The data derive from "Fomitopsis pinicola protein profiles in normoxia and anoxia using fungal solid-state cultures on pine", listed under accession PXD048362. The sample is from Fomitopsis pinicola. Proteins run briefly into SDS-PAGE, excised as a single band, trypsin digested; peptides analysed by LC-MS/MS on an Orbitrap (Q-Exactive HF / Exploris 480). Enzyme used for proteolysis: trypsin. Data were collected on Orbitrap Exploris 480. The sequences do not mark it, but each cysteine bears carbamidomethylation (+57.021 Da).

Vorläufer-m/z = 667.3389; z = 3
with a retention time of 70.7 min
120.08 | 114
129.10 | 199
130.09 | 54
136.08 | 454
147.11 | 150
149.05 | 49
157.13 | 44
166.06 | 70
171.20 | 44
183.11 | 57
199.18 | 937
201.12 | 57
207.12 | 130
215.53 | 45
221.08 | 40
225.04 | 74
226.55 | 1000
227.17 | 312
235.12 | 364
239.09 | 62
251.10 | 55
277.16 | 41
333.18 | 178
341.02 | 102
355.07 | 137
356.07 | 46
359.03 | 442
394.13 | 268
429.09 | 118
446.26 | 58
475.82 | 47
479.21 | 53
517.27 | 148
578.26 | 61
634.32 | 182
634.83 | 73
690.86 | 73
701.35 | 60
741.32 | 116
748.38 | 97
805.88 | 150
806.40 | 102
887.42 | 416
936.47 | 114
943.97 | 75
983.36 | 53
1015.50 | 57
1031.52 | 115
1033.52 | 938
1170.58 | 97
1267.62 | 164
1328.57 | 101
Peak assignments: y1-18 at 129.10, y1-17 at 130.09, Y immonium at 136.08, y1 at 147.11, a2 at 199.18, int PH-28 at 207.12, b2 at 227.17, int PH at 235.12, int LY at 277.16, y3 at 333.18, int YDD at 394.13, y4 at 446.26, y9(2+) at 517.27, y11(2+) at 634.32, y12(2+) at 690.86, int PPETYI at 701.35, y13(2+) at 748.38, y14(2+) at 805.88, y15(2+) at 887.42, y8 at 936.47, y16(2+) at 943.97, y9-18 at 1015.50, y9 at 1033.52, y10 at 1170.58, y11 at 1267.62
Sequences that fit:
#1 LLYDDLPHPPETYIGEK - confident, 99%
PTMs: none; Cleavages seen: 12 of 16; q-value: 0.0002